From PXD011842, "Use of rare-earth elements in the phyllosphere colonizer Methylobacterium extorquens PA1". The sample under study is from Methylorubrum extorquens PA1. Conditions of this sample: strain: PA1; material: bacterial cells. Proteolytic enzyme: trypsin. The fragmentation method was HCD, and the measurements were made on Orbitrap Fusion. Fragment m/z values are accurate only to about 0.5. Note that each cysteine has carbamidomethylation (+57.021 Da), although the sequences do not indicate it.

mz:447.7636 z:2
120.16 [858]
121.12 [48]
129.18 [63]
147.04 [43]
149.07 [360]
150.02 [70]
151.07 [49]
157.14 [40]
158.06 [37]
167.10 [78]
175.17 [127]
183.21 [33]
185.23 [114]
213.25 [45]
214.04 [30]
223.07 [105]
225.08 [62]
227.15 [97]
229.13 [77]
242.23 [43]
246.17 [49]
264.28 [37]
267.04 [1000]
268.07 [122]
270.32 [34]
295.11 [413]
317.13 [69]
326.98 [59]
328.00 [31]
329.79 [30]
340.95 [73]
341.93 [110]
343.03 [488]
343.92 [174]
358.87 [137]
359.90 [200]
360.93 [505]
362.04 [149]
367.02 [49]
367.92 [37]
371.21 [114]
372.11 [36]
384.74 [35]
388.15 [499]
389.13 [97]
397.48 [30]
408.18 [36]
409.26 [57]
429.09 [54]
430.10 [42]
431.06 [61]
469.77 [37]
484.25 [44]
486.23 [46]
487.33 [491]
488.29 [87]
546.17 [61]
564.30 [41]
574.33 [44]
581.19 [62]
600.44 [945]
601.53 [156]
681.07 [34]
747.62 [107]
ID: FFLVAAAR
Assignment confidence: high
Theoretical neutral mass: 893.5123 Da; Precursor error: +0.4 ppm; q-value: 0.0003; Species: Methylorubrum extorquens
Fragment matches:
120.16 [858] ?
121.12 [48] ?
129.18 [63] ?
147.04 [43] ?
149.07 [360] ?
150.02 [70] ?
151.07 [49] ?
157.14 [40] y1-18
158.06 [37] ?
167.10 [78] ?
175.17 [127] y1
183.21 [33] ?
185.23 [114] ?
213.25 [45] ?
214.04 [30] ?
223.07 [105] ?
225.08 [62] ?
227.15 [97] ?
229.13 [77] y2-17
242.23 [43] ?
246.17 [49] y2
264.28 [37] ?
267.04 [1000] a2
268.07 [122] ?
270.32 [34] ?
295.11 [413] b2
317.13 [69] ?
326.98 [59] ?
328.00 [31] ?
329.79 [30] ?
340.95 [73] ?
341.93 [110] ?
343.03 [488] ?
343.92 [174] ?
358.87 [137] ?
359.90 [200] ?
360.93 [505] ?
362.04 [149] ?
367.02 [49] ?
367.92 [37] ?
371.21 [114] y4-17
372.11 [36] y4-17 13C
384.74 [35] ?
388.15 [499] y4
389.13 [97] y4 13C
397.48 [30] ?
408.18 [36] b3
409.26 [57] ?
429.09 [54] ?
430.10 [42] ?
431.06 [61] ?
469.77 [37] ?
484.25 [44] ?
486.23 [46] ?
487.33 [491] y5
488.29 [87] y5 13C
546.17 [61] ?
564.30 [41] ?
574.33 [44] ?
581.19 [62] ?
600.44 [945] y6
601.53 [156] y6 13C
681.07 [34] ?
747.62 [107] y7